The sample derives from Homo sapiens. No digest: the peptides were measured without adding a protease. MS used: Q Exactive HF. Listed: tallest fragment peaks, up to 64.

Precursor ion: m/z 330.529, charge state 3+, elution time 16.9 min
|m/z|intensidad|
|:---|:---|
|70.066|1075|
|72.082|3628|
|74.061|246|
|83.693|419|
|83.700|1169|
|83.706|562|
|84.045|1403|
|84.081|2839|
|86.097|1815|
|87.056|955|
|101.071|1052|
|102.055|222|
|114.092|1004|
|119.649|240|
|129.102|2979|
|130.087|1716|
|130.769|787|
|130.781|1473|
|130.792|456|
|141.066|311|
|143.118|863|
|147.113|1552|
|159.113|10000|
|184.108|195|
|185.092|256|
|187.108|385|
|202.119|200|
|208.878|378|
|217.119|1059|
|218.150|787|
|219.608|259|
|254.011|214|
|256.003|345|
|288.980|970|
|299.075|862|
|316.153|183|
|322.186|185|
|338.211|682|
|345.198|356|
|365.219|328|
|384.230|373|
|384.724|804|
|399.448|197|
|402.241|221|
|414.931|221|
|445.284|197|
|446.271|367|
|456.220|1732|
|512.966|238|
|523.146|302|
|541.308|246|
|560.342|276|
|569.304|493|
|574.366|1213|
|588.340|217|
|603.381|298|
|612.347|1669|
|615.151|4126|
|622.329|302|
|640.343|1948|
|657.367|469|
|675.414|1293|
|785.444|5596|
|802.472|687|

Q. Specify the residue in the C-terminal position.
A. K (lysine).

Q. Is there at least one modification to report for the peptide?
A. No, nothing to report.

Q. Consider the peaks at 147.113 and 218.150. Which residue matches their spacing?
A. Observed 71.037, residue mass 71.037, matched to alanine (A).

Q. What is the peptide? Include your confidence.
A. SVQTSRLAK (prob. 0.99)

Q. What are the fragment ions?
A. V immonium = 72.08, y1 2+ = 74.06, Q-NH3 immonium = 84.05, K-NH3 immonium = 84.08, L/I immonium = 86.10, Q immonium = 101.07, y1-H2O = 129.10, y1-NH3 = 130.09, y1 = 147.11, a2 = 159.11, b2 = 187.11, y2 = 218.15, y6 2+ = 338.21, y7 2+ = 402.24, y5 = 574.37, y6 = 675.41

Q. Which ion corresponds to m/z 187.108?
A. What appears at m/z 187.108 is b2, namely the first 2 residues (SV), charge 1+.

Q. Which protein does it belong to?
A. Complement C1s subcomponent (C1S, P09871), residues 491 to 499.

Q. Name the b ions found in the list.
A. b2.

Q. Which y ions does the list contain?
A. y1, y2, y5, y6 and y7.